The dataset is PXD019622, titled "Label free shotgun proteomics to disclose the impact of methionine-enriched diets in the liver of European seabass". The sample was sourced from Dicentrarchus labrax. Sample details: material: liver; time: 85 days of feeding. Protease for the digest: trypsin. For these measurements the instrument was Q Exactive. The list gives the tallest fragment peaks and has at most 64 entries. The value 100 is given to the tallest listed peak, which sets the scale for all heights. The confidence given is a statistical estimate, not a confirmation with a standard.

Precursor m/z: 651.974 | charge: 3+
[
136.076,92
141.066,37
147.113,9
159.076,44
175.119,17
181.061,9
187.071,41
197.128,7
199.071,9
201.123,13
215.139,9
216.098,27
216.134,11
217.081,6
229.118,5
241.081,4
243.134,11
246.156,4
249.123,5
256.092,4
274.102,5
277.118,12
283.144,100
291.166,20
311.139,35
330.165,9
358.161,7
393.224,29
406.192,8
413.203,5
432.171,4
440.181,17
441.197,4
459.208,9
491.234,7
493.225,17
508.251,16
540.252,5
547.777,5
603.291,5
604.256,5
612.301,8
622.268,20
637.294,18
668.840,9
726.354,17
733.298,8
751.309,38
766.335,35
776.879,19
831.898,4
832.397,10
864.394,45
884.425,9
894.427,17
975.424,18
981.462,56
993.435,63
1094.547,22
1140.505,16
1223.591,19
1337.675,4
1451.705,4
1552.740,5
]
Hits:
1. GESQTDIEISKEEDFAR, secure
Modified residues: none
Formula: C81H128N22O34
Monoisotopic mass: 1952.8963 Da
Share of listed intensity explained: 40%
Bonds covered: 15 of 16
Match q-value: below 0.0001
Measured neutral mass: 1952.900 Da
Order not shown by the fragments: G1-E2
Interpreted peaks:
- 175.119: y1 +R
- 246.156: y2 +A
- 393.224: y3 +F
- 508.251: y4 +D
- 637.294: y5 +E
- 766.335: y6 +E
- 894.427: y7 +K
- 981.462: y8 +S
- 491.234: y8++
- 1094.547: y9 +I
- 547.777: y9++
- 1223.591: y10 +E
- 612.301: y10++
- 668.840: y11++ +I
- 1451.705: y12 +D
- 726.354: y12++
- 1552.740: y13 +T
- 776.879: y13++
- 884.425: y15++ +SQ
- 187.071: b2 +GE
- 274.102: b3 +S
- 603.291: y10-H2O++
- 831.898: y14-H2O++
- 832.397: y14-NH3++
- 256.092: b3-H2O
- 159.076: a2
- 330.165: TDI internal
- 358.161: DIE internal
- 432.171: SQTD internal
- 459.208: TDIE internal